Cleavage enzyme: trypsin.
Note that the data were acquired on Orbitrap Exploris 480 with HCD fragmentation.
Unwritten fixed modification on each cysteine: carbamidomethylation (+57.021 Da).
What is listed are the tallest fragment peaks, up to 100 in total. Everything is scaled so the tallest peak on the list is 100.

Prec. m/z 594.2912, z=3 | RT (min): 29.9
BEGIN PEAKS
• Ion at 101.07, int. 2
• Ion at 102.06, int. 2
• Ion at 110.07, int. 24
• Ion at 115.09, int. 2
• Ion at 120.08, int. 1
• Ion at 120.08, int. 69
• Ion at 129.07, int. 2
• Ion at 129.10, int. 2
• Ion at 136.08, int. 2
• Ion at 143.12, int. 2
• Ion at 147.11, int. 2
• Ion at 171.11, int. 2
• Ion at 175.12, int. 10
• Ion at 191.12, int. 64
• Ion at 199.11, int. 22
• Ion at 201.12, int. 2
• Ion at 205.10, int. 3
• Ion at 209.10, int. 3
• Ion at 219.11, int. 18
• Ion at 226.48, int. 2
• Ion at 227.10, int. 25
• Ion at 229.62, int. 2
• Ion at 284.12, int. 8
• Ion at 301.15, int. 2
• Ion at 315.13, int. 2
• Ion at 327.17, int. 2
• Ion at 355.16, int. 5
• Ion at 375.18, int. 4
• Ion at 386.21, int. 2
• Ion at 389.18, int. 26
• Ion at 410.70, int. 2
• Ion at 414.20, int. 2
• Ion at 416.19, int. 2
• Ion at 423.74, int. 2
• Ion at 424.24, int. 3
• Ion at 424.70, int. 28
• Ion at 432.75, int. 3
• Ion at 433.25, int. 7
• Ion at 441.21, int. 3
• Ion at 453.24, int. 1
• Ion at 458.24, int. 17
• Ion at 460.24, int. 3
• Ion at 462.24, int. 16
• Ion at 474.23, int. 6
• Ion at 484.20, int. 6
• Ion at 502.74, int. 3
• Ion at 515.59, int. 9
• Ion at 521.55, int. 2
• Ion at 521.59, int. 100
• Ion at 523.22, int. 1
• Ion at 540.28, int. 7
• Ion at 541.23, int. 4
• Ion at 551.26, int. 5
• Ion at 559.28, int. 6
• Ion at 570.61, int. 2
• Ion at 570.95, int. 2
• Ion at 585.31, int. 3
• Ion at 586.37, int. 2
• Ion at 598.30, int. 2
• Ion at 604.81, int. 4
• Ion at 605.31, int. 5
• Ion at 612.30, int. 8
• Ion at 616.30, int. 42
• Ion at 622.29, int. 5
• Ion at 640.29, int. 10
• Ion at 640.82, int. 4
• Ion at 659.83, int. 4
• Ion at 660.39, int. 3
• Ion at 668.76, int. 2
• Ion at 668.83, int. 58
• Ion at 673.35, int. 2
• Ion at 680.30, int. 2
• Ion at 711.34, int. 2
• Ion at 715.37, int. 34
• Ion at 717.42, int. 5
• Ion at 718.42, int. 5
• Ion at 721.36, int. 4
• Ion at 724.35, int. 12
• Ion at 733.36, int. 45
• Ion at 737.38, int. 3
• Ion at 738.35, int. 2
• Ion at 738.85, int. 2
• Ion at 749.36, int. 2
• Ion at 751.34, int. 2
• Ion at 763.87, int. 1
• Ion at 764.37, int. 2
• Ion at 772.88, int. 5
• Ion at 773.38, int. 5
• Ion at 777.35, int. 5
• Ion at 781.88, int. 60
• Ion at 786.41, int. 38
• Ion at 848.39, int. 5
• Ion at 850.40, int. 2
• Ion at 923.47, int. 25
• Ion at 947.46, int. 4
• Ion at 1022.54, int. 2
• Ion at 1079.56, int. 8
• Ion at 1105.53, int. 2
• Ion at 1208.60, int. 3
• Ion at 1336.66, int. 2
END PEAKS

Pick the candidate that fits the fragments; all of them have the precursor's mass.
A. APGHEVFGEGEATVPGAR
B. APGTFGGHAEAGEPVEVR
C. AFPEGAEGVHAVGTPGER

C.

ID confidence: firm
Marked peaks:
ion	m/z
y1	175.12
y4	458.24
y4 2+	229.62
y5	559.28
y6	616.30
y7	715.37
y8	786.41
y9	923.47
y9 2+	462.24
y10	1022.54
y11	1079.56
y11 2+	540.28
y12	1208.60
y12 2+	604.81
y14	1336.66
y14 2+	668.83
y15 2+	733.36
y16 2+	781.88
y16 3+	521.59
y17 3+	570.61
b2	219.11
y4-NH3	441.21
y6-H2O	598.30
y9-H2O 2+	453.24
y14-H2O 2+	659.83
y15-H2O 2+	724.35
y16-H2O 2+	772.88
y16-NH3 2+	773.38
a2	191.12
internal GA-CO	101.07
internal GA	129.07
internal AV-CO	143.12
internal AV	171.11
internal TP	199.11
internal HA	209.10
internal PE	227.10
internal PEG	284.12
internal GAEG	315.13
internal PEGA	355.16
internal PEGAE	484.20
internal PEGAEG	541.23
imm. E	102.06
imm. H	110.07
imm. F	120.08
y17 3+ iso1	570.95
y12 2+ iso1	605.31